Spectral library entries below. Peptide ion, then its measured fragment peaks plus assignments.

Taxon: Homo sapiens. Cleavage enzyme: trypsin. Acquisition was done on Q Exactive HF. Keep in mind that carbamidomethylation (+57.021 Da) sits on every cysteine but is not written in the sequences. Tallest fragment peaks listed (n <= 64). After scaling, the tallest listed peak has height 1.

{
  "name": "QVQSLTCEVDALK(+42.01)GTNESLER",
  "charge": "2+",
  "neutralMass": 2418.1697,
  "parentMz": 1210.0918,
  "mass_to_charge": [1864.857, 1863.886, 1762.832, 1602.814, 1473.732, 1375.699, 1374.679, 1259.652, 1188.619, 1075.540, 905.439, 640.327, 504.278, 408.188, 228.134, 213.493, 200.140, 183.113, 179.164],
  "abundance": [0.34, 0.40, 0.40, 0.27, 0.22, 0.31, 0.45, 0.41, 0.36, 0.51, 1.00, 0.21, 0.28, 0.44, 0.22, 0.61, 0.18, 0.27, 0.15],
  "label": ["", "y16", "y15", "y14", "y13", "", "y12", "y11", "y10", "y9", "y8", "b6-17", "y4", "", "b2", "", "a2", "", ""]
}
Posterior probability: 0.99